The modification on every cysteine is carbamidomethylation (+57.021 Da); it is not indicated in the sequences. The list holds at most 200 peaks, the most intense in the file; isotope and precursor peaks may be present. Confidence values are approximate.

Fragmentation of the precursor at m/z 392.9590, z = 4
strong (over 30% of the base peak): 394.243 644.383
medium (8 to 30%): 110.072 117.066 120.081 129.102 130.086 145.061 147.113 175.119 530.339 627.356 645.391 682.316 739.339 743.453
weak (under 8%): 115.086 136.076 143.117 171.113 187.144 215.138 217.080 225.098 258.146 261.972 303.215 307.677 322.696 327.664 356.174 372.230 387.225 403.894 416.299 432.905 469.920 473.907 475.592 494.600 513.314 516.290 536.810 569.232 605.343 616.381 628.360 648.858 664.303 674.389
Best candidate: SGGASHSELVNNLRK [99%]
Theoretical neutral mass: 1567.8067 Da
Error: +0.1 ppm
Intensity explained: 52%
Cleavages seen: 11 of 14
Precursor neutral mass: 1567.807 Da
Residues whose order the peaks leave open: G3-A4, S7-L9
Peaks accounted for: 147.113 -> y1, 303.215 -> y2, 416.299 -> y3, 530.339 -> y4, 644.383 -> y5, 322.696 -> y5^2, 743.453 -> y6, 372.230 -> y6^2, 536.810 -> y9^2, 605.343 -> y10^2, 403.894 -> y10^3, 648.858 -> y11^2, 432.905 -> y11^3, 475.592 -> y13^3, 494.600 -> y14^3, 145.061 -> b2, 129.102 -> y1-H2O, 130.086 -> y1-NH3, 513.314 -> y4-NH3, 627.356 -> y5-NH3, 117.066 -> a2, 217.080 -> int(SE), 225.098 -> int(SH), 110.072 -> H immonium, 628.360 -> y5-NH3 isotope, 645.391 -> y5 isotope

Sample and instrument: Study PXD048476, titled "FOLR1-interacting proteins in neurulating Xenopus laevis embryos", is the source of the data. Organism of origin: Xenopus laevis. The proteins underwent trypsin digestion. Note that the instrument was Q Exactive.